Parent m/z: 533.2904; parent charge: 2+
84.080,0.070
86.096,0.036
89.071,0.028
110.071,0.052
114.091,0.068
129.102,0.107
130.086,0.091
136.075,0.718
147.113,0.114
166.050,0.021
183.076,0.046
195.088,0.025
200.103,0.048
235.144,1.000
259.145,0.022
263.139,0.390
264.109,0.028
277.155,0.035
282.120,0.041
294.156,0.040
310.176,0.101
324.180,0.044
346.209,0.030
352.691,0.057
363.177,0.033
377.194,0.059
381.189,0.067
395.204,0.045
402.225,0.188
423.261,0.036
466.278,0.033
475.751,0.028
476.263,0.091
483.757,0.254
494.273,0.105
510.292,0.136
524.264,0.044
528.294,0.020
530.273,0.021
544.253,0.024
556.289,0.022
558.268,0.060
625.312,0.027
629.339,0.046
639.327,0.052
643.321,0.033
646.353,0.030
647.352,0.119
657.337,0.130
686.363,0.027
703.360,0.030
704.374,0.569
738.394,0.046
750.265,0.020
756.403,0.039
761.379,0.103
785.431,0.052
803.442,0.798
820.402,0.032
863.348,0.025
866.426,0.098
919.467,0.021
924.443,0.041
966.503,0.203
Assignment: VYVGHSIYK
Probability correct: 70%
Next best: VYVGHSLYK (confidence 25%)
Observed mass: 1064.566 Da
Peak annotations, assuming the first: y_1 at 147.113 | y_2 at 310.176 | y_3 at 423.261 | y_4 at 510.292 | y_5 at 647.352 | y_5^2 at 324.180 | y_6 at 704.374 | y_6^2 at 352.691 | y_7 at 803.442 | y_7^2 at 402.225 | y_8 at 966.503 | y_8^2 at 483.757 | b_2 at 263.139 | b_5 at 556.289 | b_6 at 643.321 | b_7 at 756.403 | b_8 at 919.467 | y_1-18 at 129.102 | y_1-17 at 130.086 | y_5-18 at 629.339 | y_6-18 at 686.363 | y_7-18 at 785.431 | b_6-18 at 625.312 | b_7-18 at 738.394 | a_2 at 235.144 | a_5 at 528.294 | internal GH at 195.088 | internal GHS-18 at 264.109 | internal IY at 277.155 | internal GHS at 282.120 | internal VGH at 294.156 | internal VGHS at 381.189 | internal GHSI at 395.204 | immonium K-17 at 84.080 | immonium L/I at 86.096 | immonium H at 110.071 | immonium Y at 136.075

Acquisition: Organism: Lathyrus oleraceus. The sample: material: chloroplast membrane fraction; extract: sucrose gradient membrane fraction, in-gel tryptic digest. The protease used was trypsin. The instrument was Orbitrap Eclipse.